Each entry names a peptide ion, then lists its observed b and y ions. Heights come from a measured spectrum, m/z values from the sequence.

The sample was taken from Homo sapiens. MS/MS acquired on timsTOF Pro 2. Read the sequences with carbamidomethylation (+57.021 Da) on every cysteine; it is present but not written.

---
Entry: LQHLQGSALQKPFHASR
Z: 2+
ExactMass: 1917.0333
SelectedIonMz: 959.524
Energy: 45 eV
mzs: [379.2088, 470.2470, 492.2929, 620.3515, 677.3729, 714.3682, 764.4050, 835.4421, 842.4631, 948.5261, 1076.5847, 1083.6058, 1154.6429, 1204.6797, 1298.6964, 1426.7550]
intensities: [684, 278, 444, 943, 259, 721, 204, 592, 462, 851, 389, 407, 204, 481, 721, 999]
ann: ["b3", "y4", "b4", "b5", "b6", "y6", "b7", "b8", "y7", "b9", "b10", "y9", "y10", "b11", "y12", "y13"]

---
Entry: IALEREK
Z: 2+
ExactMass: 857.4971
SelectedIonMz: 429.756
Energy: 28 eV
mzs: [432.2565, 561.2991, 583.3562, 674.3832, 745.4203]
intensities: [395, 999, 157, 644, 581]
ann: ["y3", "y4", "b5", "y5", "y6"]

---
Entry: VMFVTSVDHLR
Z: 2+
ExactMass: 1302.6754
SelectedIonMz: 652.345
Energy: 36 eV
mzs: [231.1162, 288.2030, 378.1846, 425.2619, 477.2530, 540.2889, 639.3573, 726.3893, 827.4370, 926.5054, 1016.4870, 1073.5739]
intensities: [228, 514, 476, 571, 304, 95, 342, 999, 695, 95, 390, 361]
ann: ["b2", "y2", "b3", "y3", "b4", "y4", "y5", "y6", "y7", "y8", "b9", "y9"]

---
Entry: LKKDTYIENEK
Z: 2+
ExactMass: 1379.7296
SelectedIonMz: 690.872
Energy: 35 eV
mzs: [370.2813, 519.2409, 795.3883, 896.4360, 991.5459, 1011.4630, 1139.5579]
intensities: [154, 446, 999, 430, 430, 169, 184]
ann: ["b3", "y4", "y6", "y7", "b8", "y8", "y9"]

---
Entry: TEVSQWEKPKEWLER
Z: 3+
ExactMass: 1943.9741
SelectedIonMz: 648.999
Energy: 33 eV
mzs: [231.0975, 330.1660, 417.1980, 479.2613, 543.3087, 603.3250, 607.8300, 700.8697, 731.3359, 732.3675, 764.8752, 808.4150, 857.9492, 860.3785, 922.4705, 957.5153, 1085.6102, 1214.6528, 1400.7321]
intensities: [406, 143, 307, 593, 472, 483, 439, 714, 736, 340, 999, 110, 867, 121, 110, 593, 395, 230, 263]
ann: ["b2", "b3", "b4", "y7 2+", "y8 2+", "y4", "y9 2+", "y10 2+", "b6", "y5", "b12 2+", "y12 2+", "y13 2+", "b7", "y14 2+", "y7", "y8", "y9", "y10"]

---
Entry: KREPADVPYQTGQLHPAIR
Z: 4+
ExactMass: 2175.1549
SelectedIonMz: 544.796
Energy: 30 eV
mzs: [288.2030, 349.1850, 359.2401, 398.7192, 414.2459, 456.2929, 496.7854, 582.3358, 593.3518, 642.3464, 690.8727, 697.3628, 706.4359, 796.4312, 834.4944, 891.5159, 992.5636, 1120.6222]
intensities: [165, 295, 208, 165, 251, 927, 273, 402, 546, 172, 93, 999, 489, 604, 187, 180, 338, 180]
ann: ["y2", "b6 2+", "y3", "b7 2+", "b3", "y4", "y9 2+", "b5", "y5", "y11 2+", "y12 2+", "b6", "y6", "b7", "y7", "y8", "y9", "y10"]

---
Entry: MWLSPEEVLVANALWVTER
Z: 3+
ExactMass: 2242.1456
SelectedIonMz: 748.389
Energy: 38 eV
mzs: [304.1616, 318.1271, 405.2092, 431.2112, 504.2776, 518.2432, 690.3569, 744.3385, 803.4410, 873.3811, 874.4781, 972.4495, 988.5211, 1056.5598, 1059.5582, 1085.5336, 1158.6266, 1370.7791, 1440.7191]
intensities: [476, 850, 140, 476, 681, 523, 999, 93, 607, 271, 93, 224, 205, 261, 103, 411, 103, 654, 93]
ann: ["y2", "b2", "y3", "b3", "y4", "b4", "y5", "b6", "y6", "b7", "y7", "b8", "y8", "y18 2+", "y9", "b9", "y10", "y12", "b13"]

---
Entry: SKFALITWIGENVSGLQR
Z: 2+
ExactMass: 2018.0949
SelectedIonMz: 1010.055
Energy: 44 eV
mzs: [303.1775, 363.2027, 434.2398, 473.2831, 547.3239, 560.3151, 659.3835, 660.4079, 761.4556, 773.4265, 902.4690, 947.5349, 959.4905, 1060.6190, 1072.5746, 1117.6405, 1258.6538, 1359.7015, 1360.7260, 1472.7856, 1546.8264, 1656.9067]
intensities: [999, 174, 468, 452, 333, 714, 238, 491, 373, 103, 325, 198, 460, 587, 198, 87, 333, 380, 278, 230, 174, 79]
ann: ["y2", "b3", "b4", "y4", "b5", "y5", "y6", "b6", "b7", "y7", "y8", "b8", "y9", "b9", "y10", "b10", "y11", "y12", "b12", "y13", "b14", "y15"]

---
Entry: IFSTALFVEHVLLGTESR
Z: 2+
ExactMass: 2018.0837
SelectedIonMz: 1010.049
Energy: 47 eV
mzs: [261.1598, 391.1936, 449.2395, 492.2412, 520.2766, 549.2627, 633.3607, 662.3468, 775.4308, 780.4291, 874.4993, 879.4975, 1011.5582, 1140.6007, 1239.6692, 1244.6674, 1357.7515, 1386.7375, 1499.8217, 1527.8569, 1671.9065]
intensities: [425, 208, 692, 821, 514, 999, 742, 465, 574, 99, 574, 534, 386, 564, 99, 574, 356, 198, 198, 267, 356]
ann: ["b2", "y3", "b4", "y4", "b5", "y5", "b6", "y6", "y7", "b7", "y8", "b8", "y9", "y10", "y11", "b11", "b12", "y12", "y13", "b14", "y15"]

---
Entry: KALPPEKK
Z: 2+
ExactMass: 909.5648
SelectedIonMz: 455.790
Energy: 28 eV
mzs: [275.2078, 313.2234, 501.3031, 598.3559, 636.3715, 711.4399, 782.4771]
intensities: [309, 134, 741, 855, 999, 247, 268]
ann: ["y2", "b3", "y4", "y5", "b6", "y6", "y7"]

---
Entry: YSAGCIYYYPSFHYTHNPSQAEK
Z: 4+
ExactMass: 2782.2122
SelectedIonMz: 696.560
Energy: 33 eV
mzs: [322.1397, 455.7225, 539.1918, 652.2759, 656.3074, 659.3359, 773.3577, 773.3788, 821.8840, 1011.4854, 1066.4790, 1311.6077]
intensities: [795, 782, 927, 999, 253, 493, 144, 289, 144, 337, 831, 397]
ann: ["b3", "y8 2+", "b5", "b6", "y11 2+", "y6", "y13 2+", "y7", "y14 2+", "y9", "y17 2+", "y11"]